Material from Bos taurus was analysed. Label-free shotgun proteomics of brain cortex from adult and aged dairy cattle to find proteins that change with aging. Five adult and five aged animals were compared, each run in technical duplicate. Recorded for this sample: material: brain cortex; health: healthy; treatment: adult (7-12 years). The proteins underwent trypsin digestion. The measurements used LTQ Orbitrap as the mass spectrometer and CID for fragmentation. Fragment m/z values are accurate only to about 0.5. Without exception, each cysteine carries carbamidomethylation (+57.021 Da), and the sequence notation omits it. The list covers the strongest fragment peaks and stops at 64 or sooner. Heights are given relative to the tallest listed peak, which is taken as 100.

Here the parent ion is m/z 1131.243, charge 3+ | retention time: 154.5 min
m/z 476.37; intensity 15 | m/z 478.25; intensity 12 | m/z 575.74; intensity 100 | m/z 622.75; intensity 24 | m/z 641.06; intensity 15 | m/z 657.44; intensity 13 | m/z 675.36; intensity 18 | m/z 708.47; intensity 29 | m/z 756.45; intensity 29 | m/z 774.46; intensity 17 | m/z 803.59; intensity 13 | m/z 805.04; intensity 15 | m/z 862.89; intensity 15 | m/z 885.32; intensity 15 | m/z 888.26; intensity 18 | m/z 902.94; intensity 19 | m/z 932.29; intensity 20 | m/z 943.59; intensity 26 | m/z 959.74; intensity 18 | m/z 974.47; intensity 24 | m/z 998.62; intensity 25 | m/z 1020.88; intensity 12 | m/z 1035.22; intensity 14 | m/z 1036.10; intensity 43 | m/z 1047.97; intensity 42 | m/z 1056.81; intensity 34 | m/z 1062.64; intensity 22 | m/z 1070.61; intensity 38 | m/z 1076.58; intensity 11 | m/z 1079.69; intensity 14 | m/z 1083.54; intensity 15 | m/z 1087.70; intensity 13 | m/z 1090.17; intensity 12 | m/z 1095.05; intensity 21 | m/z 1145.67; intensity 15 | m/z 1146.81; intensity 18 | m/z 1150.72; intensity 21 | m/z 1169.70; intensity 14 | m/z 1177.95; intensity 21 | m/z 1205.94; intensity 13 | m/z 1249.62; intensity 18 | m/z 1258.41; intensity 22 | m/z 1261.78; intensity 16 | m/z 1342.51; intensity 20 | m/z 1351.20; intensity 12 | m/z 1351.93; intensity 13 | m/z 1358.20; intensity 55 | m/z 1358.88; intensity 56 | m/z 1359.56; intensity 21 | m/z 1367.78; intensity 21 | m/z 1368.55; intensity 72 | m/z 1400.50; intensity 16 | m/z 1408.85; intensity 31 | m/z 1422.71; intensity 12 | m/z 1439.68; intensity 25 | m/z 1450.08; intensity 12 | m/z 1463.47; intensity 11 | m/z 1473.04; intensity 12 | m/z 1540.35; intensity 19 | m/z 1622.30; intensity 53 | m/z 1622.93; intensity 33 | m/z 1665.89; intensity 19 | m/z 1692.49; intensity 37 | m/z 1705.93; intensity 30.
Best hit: SIQ[Deamidated]FVDWCPTGFKVGINYQPPTVVPGGDLAK, tentative, 45% / SIQFVDWCPTGFKVGINYQPPTVVPGGDLAK selected as M+1, tentative, 40% / something else, doubtful, 15%
Measured neutral mass: 3390.707 Da
Identified fragments (top candidate):
ion	m/z
y7	657.44
y8	756.45
y12	1150.72
y12²⁺	575.74
y24²⁺	1258.41
y25²⁺	1351.20
y26²⁺	1408.85
b12	1439.68
b24²⁺	1368.55